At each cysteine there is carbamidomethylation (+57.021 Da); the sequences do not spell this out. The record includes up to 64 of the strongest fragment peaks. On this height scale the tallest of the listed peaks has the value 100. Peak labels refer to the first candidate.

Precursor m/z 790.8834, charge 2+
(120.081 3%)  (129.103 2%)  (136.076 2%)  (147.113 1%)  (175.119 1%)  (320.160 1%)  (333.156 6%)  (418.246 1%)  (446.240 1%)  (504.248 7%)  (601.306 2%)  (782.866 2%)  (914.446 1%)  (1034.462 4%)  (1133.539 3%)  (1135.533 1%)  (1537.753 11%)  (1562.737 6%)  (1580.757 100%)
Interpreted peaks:
ion	m/z
y(1)	175.119
y(5)	504.248
y(6)	601.306
b(2)	320.160
y(9)-NH3	914.446
a(1)	129.103
p	1580.757
imm Y	136.076
Possible sequences:
1. [+43.0058]-LYACVSSRPGQSGR (40%)

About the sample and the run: Biological source: Nematostella vectensis. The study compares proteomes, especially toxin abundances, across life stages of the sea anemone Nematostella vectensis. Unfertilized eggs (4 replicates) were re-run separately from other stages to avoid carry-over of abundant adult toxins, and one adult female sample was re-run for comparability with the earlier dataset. The protein sample was treated with trypsin for digestion. The spectra were recorded on Q Exactive. Processing: isotope clusters collapsed and converted to charge 1; other peaks left as measured.